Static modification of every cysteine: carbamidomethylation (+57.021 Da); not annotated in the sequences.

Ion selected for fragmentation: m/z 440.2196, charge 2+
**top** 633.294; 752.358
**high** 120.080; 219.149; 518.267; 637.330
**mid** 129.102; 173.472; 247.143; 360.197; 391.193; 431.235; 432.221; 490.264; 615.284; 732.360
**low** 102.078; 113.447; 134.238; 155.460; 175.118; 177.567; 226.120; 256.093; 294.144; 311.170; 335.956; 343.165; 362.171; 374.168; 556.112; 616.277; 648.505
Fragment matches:
175.118: y1
360.197: y4
431.235: y5
518.267: y6
633.294: y7
732.360: y8
247.143: b2
362.171: b3
615.284: y7-H2O
219.149: a2
120.080: Imm-F
ID: FVDSAAGGR
Match confidence: 0.99
Modified residues: none | Formula: C37H58N12O13 | Calculated mass: 878.4246 Da | Bonds covered: 6 of 8 | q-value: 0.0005 | Protein: Aldehyde dehydrogenase (atd1, B6K520) | Protein positions: 34-42 | Species: Schizosaccharomyces japonicus
Probable co-eluting peptide: KDFVSER/2 at m/z 440.73, with b3 391.193, b4 490.264, y5 637.330, y6 752.358

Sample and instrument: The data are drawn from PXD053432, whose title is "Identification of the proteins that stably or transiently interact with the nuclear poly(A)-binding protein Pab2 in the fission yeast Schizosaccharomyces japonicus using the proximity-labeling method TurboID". The sample derives from Schizosaccharomyces japonicus. The study asks which proteins stably or transiently associate with the nuclear poly(A)-binding protein Pab2 in fission yeast Schizosaccharomyces japonicus, as part of work on Pab2's role in centromeric heterochromatin. Biotinylated proteins from a strain expressing Pab2-TurboID were compared with those from the untagged parental strain. Sample conditions: material: vegetative cells; genotype: parental strain (untagged); treatment: no bait (parental control); extract: streptavidin enrichment of biotinylated proteins. Protease used: trypsin. Instrument: Orbitrap Fusion (fragmentation by HCD).